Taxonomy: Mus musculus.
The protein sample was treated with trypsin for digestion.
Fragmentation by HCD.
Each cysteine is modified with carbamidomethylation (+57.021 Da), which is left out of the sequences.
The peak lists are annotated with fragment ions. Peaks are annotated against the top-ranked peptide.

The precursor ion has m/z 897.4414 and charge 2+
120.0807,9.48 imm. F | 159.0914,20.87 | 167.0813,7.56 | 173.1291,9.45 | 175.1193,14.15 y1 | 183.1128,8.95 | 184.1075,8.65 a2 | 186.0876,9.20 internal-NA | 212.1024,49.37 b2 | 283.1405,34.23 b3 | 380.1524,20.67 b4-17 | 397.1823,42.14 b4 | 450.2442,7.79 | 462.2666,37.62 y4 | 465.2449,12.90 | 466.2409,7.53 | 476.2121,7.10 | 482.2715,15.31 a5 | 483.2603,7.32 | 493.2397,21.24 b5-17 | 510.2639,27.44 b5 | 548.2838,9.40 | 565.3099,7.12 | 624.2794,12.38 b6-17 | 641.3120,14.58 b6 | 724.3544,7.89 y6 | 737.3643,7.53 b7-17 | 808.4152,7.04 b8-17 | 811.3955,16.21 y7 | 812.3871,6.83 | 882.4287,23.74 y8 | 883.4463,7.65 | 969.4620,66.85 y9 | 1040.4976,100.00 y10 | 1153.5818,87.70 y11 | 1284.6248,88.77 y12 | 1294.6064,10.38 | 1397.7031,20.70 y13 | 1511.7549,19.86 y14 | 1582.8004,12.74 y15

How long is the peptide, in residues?
Residue count: 17.

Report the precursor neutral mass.
By the relation M = (m/z − 1.00728) × 2, M is 1792.868 Da.

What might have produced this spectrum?
  PNANLMLASASFDSTVR [0.90]

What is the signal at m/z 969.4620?
m/z 969.4620: y9, the last 9 residues (SASFDSTVR), charge 1+.

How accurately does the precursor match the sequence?
The calculated m/z comes out at 897.4462, for an error of -5.3 ppm.

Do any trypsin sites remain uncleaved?
No site was missed.

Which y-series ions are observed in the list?
y1, y4, y6, y7, y8, y9, y10, y11, y12, y13, y14 and y15.